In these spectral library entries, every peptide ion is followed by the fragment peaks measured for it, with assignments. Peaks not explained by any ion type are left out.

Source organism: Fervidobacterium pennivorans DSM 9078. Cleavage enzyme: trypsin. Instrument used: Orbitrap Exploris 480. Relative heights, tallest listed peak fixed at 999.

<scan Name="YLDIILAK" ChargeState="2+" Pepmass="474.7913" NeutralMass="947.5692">
<Mz>129.102 130.086 136.075 147.113 157.133 185.129 199.181 200.139 201.123 218.150 227.175 229.118 249.159 277.154 331.233 342.202 392.180 427.293 444.318 455.286 557.402 672.428 785.513</Mz>
<abundance>260 43 999 94 17 15 17 20 51 98 42 121 345 45 128 195 36 15 58 83 46 208 82</abundance>
<annotation>"y1-H2O" "y1-NH3" "immonium Y" "y1" "internal LA-CO" "internal LA" "internal II-CO" "y2-H2O" "y2-NH3" "y2" "internal II" "internal LD" "a2" "b2" "y3" "internal LDI" "b3" "y4-NH3" "y4" "internal LDII" "y5" "y6" "y7"</annotation>
</scan>
Confidence in the match: 99%

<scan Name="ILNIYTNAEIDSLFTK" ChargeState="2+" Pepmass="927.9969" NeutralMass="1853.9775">
<Mz>120.080 129.102 199.180 227.175 248.161 341.218 395.230 595.340 710.372 823.451 1023.535 1137.575 1238.619 1401.686</Mz>
<abundance>313 128 360 468 115 999 160 208 222 122 174 239 551 555</abundance>
<annotation>"immonium F" "y1-H2O" "a2" "b2" "y2" "b3" "y3" "y5" "y6" "y7" "y9" "y10" "y11" "y12"</annotation>
</scan>
Confidence in the match: 99%

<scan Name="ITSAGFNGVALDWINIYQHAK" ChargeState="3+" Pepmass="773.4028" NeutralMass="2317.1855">
<Mz>120.081 129.102 130.086 136.076 147.113 159.091 187.144 197.128 200.140 201.123 215.139 228.134 271.139 284.161 355.208 483.266 646.330 759.416 873.457 986.545 1172.625 1287.647 1400.728 1471.761</Mz>
<abundance>999 300 90 189 145 239 281 123 73 78 235 95 67 81 131 87 185 78 253 133 113 166 112 177</abundance>
<annotation>"immonium F" "y1-H2O" "y1-NH3" "immonium Y" "y1" "immonium W" "a2" "b2-H2O" "y2-H2O" "y2-NH3" "b2" "internal GVA" "internal NGV" "b3-H2O" "y3" "y4" "y5" "y6" "y7" "y8" "y9" "y10" "y11" "y12"</annotation>
</scan>
Confidence in the match: 99%

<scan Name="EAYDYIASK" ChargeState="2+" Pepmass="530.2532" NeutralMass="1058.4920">
<Mz>129.102 130.087 136.076 147.113 173.092 183.077 185.130 201.087 216.136 234.145 249.161 251.104 277.155 279.097 287.173 305.182 346.142 392.185 418.266 430.218 442.158 461.168 463.218 581.331 696.355 859.421 930.468</Mz>
<abundance>270 66 999 129 210 95 47 74 40 213 41 62 28 180 32 297 29 58 149 104 73 117 21 138 247 135 28</abundance>
<annotation>"y1-H2O" "y1-NH3" "immonium Y" "y1" "a2" "b2-H2O" "internal IA" "b2" "y2-H2O" "y2" "internal YI-CO" "internal YD-CO" "internal YI" "internal YD" "y3-H2O" "y3" "b3-H2O" "internal DYI" "y4" "y7(2+)" "internal YDY" "b4-H2O" "internal DYIA" "y5" "y6" "y7" "y8"</annotation>
</scan>
Confidence in the match: 99%

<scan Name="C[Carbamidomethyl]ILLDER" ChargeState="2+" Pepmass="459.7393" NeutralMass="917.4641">
<Mz>133.043 158.092 175.122 246.127 274.123 287.136 304.162 402.169 419.186 532.271 645.357</Mz>
<abundance>120 42 87 999 158 80 419 40 81 147 558</abundance>
<annotation>"a1" "y1-NH3" "y1" "a2" "b2" "y2-NH3" "y2" "y3-NH3" "y3" "y4" "y5"</annotation>
</scan>
Confidence in the match: 98%